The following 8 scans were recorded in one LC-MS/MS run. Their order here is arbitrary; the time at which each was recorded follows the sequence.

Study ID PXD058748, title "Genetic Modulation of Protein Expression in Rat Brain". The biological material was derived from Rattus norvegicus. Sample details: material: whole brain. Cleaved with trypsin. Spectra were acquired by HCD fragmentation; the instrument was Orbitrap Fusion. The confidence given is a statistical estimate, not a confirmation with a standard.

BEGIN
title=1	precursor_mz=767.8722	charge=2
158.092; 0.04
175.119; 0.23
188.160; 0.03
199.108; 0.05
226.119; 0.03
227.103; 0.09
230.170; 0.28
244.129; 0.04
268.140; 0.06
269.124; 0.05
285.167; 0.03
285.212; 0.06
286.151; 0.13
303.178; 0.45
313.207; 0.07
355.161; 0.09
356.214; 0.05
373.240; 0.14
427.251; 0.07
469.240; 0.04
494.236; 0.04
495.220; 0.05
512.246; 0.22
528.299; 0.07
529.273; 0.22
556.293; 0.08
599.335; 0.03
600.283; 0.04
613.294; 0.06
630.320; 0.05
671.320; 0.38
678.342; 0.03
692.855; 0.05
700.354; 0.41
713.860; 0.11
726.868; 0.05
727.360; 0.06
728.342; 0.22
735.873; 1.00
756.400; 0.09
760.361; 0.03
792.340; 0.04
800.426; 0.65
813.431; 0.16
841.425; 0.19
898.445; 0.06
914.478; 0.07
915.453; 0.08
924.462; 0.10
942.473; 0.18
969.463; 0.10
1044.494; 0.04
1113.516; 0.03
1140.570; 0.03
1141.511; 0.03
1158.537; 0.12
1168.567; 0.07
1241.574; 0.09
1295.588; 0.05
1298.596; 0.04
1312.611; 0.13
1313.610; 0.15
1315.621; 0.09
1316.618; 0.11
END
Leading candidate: (+229.16)-M(+15.99)NEDGLTPEQR
How sure: very strong, 99%
Assignments: 175.119 (y1) | 303.178 (y2) | 529.273 (y4) | 630.320 (y5) | 800.426 (y7) | 915.453 (y8) | 1044.494 (y9) | 1158.537 (y10) | 792.340 (b5) | 158.092 (y1-NH3) | 285.167 (y2-H2O) | 286.151 (y2-NH3) | 512.246 (y4-NH3) | 613.294 (y5-NH3) | 1141.511 (y10-NH3) | 427.251 (b2-CH4SO) | 556.293 (b3-CH4SO) | 671.320 (b4-CH4SO) | 728.342 (b5-CH4SO) | 841.425 (b6-CH4SO) | 942.473 (b7-CH4SO) | 1168.567 (b9-CH4SO) | 735.873 (prec-CH4SO++) | 355.161 (internal PEQ) | 230.170 (intact tag)
Recorded at 15.3 min

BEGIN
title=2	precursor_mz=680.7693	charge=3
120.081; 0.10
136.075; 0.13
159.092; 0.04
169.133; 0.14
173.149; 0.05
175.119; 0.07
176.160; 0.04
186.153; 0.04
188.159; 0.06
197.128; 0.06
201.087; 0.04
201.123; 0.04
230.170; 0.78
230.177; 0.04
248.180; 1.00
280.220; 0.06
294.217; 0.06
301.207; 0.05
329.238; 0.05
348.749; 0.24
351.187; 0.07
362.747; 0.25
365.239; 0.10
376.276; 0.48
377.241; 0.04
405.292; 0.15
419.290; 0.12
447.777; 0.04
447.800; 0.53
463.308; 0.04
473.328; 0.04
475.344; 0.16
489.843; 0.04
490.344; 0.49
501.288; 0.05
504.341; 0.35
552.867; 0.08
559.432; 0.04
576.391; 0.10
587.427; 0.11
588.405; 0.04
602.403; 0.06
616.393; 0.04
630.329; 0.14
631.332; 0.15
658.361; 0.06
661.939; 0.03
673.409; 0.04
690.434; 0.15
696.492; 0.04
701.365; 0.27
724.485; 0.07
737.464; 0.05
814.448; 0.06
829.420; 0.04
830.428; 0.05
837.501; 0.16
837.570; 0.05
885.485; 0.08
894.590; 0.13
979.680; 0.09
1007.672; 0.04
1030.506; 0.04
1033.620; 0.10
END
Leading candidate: (+229.16)-K(+229.16)HLGLPVFNTVK(+229.16)
How sure: very strong, 99%
Assignments: 376.276 (y1) | 475.344 (y2) | 576.391 (y3) | 690.434 (y4) | 837.501 (y5) | 1033.620 (y7) | 587.427 (b1) | 294.217 (b1++) | 724.485 (b2) | 362.747 (b2++) | 837.570 (b3) | 419.290 (b3++) | 894.590 (b4) | 447.800 (b4++) | 1007.672 (b5) | 504.341 (b5++) | 552.867 (b6++) | 602.403 (b7++) | 673.409 (y4-NH3) | 559.432 (a1) | 696.492 (a2) | 979.680 (a5) | 120.081 (immonium F) | 230.170 (intact tag)
Recorded at 35.3 min

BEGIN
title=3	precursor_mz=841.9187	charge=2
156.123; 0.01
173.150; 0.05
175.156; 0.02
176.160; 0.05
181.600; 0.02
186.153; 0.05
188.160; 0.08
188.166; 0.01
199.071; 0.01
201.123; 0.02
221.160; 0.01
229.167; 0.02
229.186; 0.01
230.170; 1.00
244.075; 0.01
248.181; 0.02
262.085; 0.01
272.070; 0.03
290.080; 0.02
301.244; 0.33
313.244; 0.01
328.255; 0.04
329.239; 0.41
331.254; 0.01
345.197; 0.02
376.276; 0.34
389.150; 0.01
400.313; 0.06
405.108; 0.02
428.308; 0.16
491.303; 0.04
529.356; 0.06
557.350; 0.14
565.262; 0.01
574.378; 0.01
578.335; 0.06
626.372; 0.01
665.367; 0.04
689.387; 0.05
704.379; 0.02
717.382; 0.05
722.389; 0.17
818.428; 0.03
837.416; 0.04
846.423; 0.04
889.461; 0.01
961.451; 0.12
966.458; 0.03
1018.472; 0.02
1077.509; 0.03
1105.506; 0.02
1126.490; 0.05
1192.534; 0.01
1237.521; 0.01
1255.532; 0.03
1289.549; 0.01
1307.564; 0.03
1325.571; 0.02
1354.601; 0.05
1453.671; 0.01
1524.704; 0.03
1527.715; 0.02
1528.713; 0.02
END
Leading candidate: (+229.16)-VVEC(+57.02)EDGSSDK(+229.16)
How sure: very strong, 99%
Assignments: 376.276 (y1) | 491.303 (y2) | 578.335 (y3) | 665.367 (y4) | 722.389 (y5) | 837.416 (y6) | 966.458 (y7) | 1126.490 (y8) | 1255.532 (y9) | 1354.601 (y10) | 329.239 (b1) | 428.308 (b2) | 557.350 (b3) | 717.382 (b4) | 846.423 (b5) | 961.451 (b6) | 1018.472 (b7) | 1105.506 (b8) | 1192.534 (b9) | 1307.564 (b10) | 704.379 (y5-H2O) | 1237.521 (y9-H2O) | 1289.549 (b10-H2O) | 301.244 (a1) | 400.313 (a2) | 529.356 (a3) | 689.387 (a4) | 818.428 (a5) | 1077.509 (a8) | 262.085 (internal EC(+57.02)-CO) | 272.070 (internal EC(+57.02)-H2O) | 290.080 (internal EC(+57.02)) | 389.150 (internal VEC(+57.02)) | 405.108 (internal C(+57.02)ED) | 230.170 (intact tag)
Recorded at 18.9 min

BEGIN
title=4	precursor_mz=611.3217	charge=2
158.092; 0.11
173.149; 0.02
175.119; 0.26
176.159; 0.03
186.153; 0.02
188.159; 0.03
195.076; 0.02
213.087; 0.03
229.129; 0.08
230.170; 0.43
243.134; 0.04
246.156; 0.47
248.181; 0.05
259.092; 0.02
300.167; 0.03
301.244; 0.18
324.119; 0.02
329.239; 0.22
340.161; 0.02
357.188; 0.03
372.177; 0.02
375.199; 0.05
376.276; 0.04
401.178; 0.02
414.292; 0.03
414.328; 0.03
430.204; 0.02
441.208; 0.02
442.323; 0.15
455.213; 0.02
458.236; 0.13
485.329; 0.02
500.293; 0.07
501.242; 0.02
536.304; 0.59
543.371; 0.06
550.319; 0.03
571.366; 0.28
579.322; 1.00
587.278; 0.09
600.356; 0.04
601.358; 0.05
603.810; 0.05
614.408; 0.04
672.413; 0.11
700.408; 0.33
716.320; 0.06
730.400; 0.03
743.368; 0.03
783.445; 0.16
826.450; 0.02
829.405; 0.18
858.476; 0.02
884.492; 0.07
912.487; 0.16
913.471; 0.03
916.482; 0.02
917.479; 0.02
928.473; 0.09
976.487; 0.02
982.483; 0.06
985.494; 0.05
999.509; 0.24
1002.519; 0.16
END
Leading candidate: (+229.16)-VLEEM(+15.99)EAR
How sure: very strong, 99%
Assignments: 175.119 (y1) | 246.156 (y2) | 375.199 (y3) | 329.239 (b1) | 442.323 (b2) | 571.366 (b3) | 700.408 (b4) | 976.487 (b6) | 158.092 (y1-NH3) | 229.129 (y2-NH3) | 357.188 (y3-H2O) | 458.236 (y4-CH4SO) | 587.278 (y5-CH4SO) | 716.320 (y6-CH4SO) | 829.405 (y7-CH4SO) | 783.445 (b5-CH4SO) | 912.487 (b6-CH4SO) | 301.244 (a1) | 414.328 (a2) | 543.371 (a3) | 672.413 (a4) | 579.322 (prec-CH4SO++) | 372.177 (internal LEE) | 230.170 (intact tag)
Recorded at 17.9 min

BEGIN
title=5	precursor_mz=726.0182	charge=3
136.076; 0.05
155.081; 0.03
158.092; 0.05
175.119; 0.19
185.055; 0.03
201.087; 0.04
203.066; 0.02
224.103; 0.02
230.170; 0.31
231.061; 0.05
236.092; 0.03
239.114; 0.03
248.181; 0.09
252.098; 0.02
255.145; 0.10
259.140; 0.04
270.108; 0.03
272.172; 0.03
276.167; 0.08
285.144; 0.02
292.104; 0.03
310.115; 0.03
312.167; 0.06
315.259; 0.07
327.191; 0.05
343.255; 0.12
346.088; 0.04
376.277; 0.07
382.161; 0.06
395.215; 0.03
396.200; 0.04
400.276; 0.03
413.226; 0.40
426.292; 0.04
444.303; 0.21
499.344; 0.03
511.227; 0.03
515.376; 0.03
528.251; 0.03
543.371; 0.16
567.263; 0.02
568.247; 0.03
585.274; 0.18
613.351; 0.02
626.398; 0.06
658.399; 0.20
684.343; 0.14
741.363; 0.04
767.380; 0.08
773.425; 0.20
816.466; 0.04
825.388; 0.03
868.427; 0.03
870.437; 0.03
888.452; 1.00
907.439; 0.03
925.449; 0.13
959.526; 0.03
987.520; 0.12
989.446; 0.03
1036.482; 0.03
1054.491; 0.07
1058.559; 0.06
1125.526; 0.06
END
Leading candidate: (+229.16)-LTVDDDVAEGTM(+15.99)VGDHTR
How sure: very strong, 99%
Assignments: 175.119 (y1) | 276.167 (y2) | 413.226 (y3) | 528.251 (y4) | 585.274 (y5) | 684.343 (y6) | 989.446 (y9) | 343.255 (b1) | 444.303 (b2) | 543.371 (b3) | 658.399 (b4) | 773.425 (b5) | 888.452 (b6) | 987.520 (b7) | 1058.559 (b8) | 158.092 (y1-NH3) | 259.140 (y2-NH3) | 395.215 (y3-H2O) | 396.200 (y3-NH3) | 511.227 (y4-NH3) | 567.263 (y5-H2O) | 568.247 (y5-NH3) | 767.380 (y7-CH4SO) | 868.427 (y8-CH4SO) | 925.449 (y9-CH4SO) | 1054.491 (y10-CH4SO) | 1125.526 (y11-CH4SO) | 426.292 (b2-H2O) | 870.437 (b6-H2O) | 315.259 (a1) | 515.376 (a3) | 959.526 (a7) | 201.087 (internal AE) | 203.066 (internal DD-CO) | 231.061 (internal DD) | 239.114 (internal HT) | 310.115 (internal GDH) | 346.088 (internal DDD) | 230.170 (intact tag)
Recorded at 29.0 min

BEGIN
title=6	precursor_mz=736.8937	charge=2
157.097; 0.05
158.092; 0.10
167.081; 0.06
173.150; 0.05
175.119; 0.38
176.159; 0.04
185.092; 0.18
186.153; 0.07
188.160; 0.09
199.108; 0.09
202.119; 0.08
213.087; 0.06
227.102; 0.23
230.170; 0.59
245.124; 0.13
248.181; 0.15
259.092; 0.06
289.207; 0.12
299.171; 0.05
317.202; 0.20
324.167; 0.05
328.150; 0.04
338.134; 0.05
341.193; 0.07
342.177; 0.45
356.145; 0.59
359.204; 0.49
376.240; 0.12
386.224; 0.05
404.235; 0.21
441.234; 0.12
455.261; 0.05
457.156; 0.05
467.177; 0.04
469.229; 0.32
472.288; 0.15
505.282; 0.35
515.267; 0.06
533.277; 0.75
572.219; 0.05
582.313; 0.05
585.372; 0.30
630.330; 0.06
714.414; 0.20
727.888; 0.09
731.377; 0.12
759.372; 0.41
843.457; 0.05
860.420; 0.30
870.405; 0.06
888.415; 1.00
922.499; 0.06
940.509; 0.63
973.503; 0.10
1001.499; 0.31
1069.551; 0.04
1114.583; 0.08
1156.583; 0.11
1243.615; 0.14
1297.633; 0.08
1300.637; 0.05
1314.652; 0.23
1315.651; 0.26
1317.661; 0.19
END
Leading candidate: (+229.16)-SSEPEEIIPSR
How sure: very strong, 99%
Assignments: 175.119 (y1) | 359.204 (y3) | 472.288 (y4) | 585.372 (y5) | 714.414 (y6) | 843.457 (y7) | 940.509 (y8) | 1069.551 (y9) | 1156.583 (y10) | 317.202 (b1) | 404.235 (b2) | 533.277 (b3) | 630.330 (b4) | 759.372 (b5) | 888.415 (b6) | 1001.499 (b7) | 1114.583 (b8) | 158.092 (y1-NH3) | 245.124 (y2-NH3) | 341.193 (y3-H2O) | 342.177 (y3-NH3) | 455.261 (y4-NH3) | 922.499 (y8-H2O) | 386.224 (b2-H2O) | 515.267 (b3-H2O) | 870.405 (b6-H2O) | 289.207 (a1) | 376.240 (a2) | 505.282 (a3) | 731.377 (a5) | 860.420 (a6) | 973.503 (a7) | 727.888 (prec-H2O++) | 157.097 (internal PS-CO) | 167.081 (internal PS-H2O) | 185.092 (internal PS) | 199.108 (internal EP-CO) | 227.102 (internal EP) | 259.092 (internal EE) | 338.134 (internal EPE-H2O) | 356.145 (internal EPE) | 469.229 (internal PEEI) | 582.313 (internal PEEII) | 230.170 (intact tag)
Recorded at 25.2 min

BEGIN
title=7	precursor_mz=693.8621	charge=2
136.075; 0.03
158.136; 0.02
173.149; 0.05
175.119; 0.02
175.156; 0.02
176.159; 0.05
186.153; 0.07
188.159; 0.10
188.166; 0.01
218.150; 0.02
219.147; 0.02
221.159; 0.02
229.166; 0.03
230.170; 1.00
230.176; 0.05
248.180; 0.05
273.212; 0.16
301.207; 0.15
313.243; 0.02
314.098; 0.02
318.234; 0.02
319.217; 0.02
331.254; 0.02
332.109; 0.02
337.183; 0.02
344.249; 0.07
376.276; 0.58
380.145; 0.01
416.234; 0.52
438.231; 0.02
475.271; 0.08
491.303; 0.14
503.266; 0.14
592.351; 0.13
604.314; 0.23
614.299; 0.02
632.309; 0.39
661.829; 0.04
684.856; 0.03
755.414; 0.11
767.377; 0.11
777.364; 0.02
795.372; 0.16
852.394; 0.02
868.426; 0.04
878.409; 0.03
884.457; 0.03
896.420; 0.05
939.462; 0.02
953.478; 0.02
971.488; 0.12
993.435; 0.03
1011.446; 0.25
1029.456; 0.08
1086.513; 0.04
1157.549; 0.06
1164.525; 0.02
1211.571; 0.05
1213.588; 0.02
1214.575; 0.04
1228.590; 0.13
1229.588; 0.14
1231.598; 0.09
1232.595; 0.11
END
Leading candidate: (+229.16)-ADSEYTDK(+229.16)
How sure: very strong, 99%
Assignments: 376.276 (y1) | 491.303 (y2) | 592.351 (y3) | 755.414 (y4) | 884.457 (y5) | 971.488 (y6) | 1086.513 (y7) | 301.207 (b1) | 416.234 (b2) | 503.266 (b3) | 632.309 (b4) | 795.372 (b5) | 896.420 (b6) | 1011.446 (b7) | 953.478 (y6-H2O) | 614.299 (b4-H2O) | 777.364 (b5-H2O) | 878.409 (b6-H2O) | 993.435 (b7-H2O) | 273.212 (a1) | 475.271 (a3) | 604.314 (a4) | 767.377 (a5) | 868.426 (a6) | 684.856 (prec-H2O++) | 314.098 (internal DSE-H2O) | 332.109 (internal DSE) | 380.145 (internal SEY) | 136.075 (immonium Y) | 230.170 (intact tag)
Recorded at 17.7 min

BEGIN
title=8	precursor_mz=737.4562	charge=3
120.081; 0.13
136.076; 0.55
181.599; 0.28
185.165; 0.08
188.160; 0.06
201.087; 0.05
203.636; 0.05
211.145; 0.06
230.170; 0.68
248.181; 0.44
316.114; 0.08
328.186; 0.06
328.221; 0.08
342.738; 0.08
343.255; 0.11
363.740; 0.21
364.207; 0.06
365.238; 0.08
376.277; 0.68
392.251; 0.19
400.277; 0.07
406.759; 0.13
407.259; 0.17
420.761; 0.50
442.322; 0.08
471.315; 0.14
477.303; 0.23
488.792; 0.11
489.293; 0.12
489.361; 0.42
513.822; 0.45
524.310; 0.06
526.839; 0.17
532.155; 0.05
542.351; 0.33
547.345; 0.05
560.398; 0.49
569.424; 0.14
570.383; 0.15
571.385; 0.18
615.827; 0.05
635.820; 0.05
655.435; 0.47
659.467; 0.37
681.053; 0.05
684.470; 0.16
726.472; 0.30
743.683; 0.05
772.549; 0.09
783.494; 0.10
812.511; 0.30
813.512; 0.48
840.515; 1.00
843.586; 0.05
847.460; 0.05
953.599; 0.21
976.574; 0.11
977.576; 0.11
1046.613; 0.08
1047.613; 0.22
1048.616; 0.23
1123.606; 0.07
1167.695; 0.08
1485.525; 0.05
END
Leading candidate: (+229.16)-AVAAIAGGLVDAEALVALK(+229.16)
How sure: very strong, 99%
Assignments: 376.277 (y1) | 489.361 (y2) | 560.398 (y3) | 659.467 (y4) | 772.549 (y5) | 843.586 (y6) | 400.277 (b2) | 471.315 (b3) | 542.351 (b4) | 655.435 (b5) | 726.472 (b6) | 783.494 (b7) | 840.515 (b8) | 953.599 (b9) | 1167.695 (b11) | 513.822 (y8-NH3++) | 201.087 (internal AE) | 316.114 (internal DAE) | 328.186 (internal LVD) | 230.170 (intact tag)
Recorded at 64.6 min